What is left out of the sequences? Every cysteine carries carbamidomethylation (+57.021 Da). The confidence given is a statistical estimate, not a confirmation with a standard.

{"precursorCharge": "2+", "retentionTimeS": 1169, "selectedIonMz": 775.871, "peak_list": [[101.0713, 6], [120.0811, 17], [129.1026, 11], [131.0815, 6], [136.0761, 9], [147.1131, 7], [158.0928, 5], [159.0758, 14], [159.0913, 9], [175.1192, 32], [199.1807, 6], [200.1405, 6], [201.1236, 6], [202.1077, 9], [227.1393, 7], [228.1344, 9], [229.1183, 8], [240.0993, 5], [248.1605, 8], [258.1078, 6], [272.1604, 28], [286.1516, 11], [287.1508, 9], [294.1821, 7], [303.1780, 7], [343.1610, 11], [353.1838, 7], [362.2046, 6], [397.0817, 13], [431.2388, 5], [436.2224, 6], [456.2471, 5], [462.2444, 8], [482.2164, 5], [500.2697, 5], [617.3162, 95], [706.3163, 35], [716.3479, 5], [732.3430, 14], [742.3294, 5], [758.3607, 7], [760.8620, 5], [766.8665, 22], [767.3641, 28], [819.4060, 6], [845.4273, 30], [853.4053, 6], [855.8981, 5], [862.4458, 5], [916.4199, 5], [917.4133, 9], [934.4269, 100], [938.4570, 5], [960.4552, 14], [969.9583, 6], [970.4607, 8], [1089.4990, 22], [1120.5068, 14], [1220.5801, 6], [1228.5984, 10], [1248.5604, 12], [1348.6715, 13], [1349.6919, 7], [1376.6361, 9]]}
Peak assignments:
* 934.4269 = b8
* 617.3162 = y4
* 706.3163 = b6
* 175.1192 = y1
* 845.4273 = y6
* 767.3641 = precursor-NH3²⁺
* 766.8665 = precursor-H2O²⁺
* 1089.4990 = y8
* 120.0811 = imm F
* 159.0758 = b2
* 732.3430 = y5
* 1120.5068 = b9
* 960.4552 = y7
* 1248.5604 = b10
* 286.1516 = y2-NH3
* 159.0913 = imm W
* 1376.6361 = b11
* 462.2444 = b4
* 229.1183 = DL internal
* 303.1780 = y2
* 819.4060 = b7
* 201.1236 = DL-CO internal
* 101.0713 = imm Q
* 131.0815 = a2
* 431.2388 = y3
* 158.0928 = y1-NH3
* 916.4199 = b8-H2O
Suggested sequence: ASFREDLDWQQR
Estimated confidence: near certain, 99%
Mods: none | Formula: C67H99N21O22 | Monoisotopic mass: 1549.7274 Da | Share of listed intensity explained: 65% | Cleavages seen: 9 of 11 | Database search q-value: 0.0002 | Protein's organism: Vibrio cholerae | Order taken from the database: A1-S2, F3-R4

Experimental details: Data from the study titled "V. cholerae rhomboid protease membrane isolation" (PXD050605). In terms of species, the sample is from Vibrio cholerae O1 biovar El Tor str. N16961. Experimental condition: strain: N16961; material: membrane fraction; fraction: gel band 10. Proteolytic enzyme: trypsin. Analysis was carried out on Orbitrap Fusion Lumos.